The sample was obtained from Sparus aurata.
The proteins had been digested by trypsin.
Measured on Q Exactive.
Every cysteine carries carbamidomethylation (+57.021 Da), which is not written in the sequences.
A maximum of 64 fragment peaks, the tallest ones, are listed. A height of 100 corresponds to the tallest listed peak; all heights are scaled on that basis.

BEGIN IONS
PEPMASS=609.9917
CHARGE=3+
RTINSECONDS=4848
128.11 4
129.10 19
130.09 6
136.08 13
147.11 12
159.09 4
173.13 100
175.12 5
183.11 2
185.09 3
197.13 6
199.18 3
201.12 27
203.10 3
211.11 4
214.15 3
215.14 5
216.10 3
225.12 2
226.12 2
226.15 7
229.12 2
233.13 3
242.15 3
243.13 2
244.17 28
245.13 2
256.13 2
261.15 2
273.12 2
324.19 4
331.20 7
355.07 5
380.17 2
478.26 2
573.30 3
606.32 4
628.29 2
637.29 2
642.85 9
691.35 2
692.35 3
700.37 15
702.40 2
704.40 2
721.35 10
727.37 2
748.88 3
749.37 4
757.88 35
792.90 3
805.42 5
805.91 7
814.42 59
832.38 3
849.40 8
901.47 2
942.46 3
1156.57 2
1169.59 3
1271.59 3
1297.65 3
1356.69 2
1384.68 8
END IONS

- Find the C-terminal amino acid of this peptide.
  Residue: lysine (K).

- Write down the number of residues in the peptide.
  The peptide has 16 residues.

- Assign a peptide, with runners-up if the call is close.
  SLLDDNLRQSLNQSPK (confidence 99%)

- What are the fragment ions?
  173.13 a_2, 814.42 y_14++, 757.88 y_13++, 244.17 y_2, 201.12 b_2, 129.10 y_1-H2O, 700.37 y_12++, 147.11 y_1, 642.85 y_11++, 805.91 y_14-NH3++, 331.20 y_3, 226.15 y_2-H2O, 130.09 y_1-NH3, 805.42 y_14-H2O++, 749.37 y_13-H2O++ iso1, 573.30 y_5, 216.10 internal QS, 792.90 b_14++, 185.09 internal SP, 748.88 y_13-H2O++, 229.12 internal LD, 183.11 b_2-H2O, 901.47 y_8

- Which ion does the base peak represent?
  You are looking at a_2 at m/z 173.13, which corresponds to the first 2 residues (SL), charge 1+, minus CO.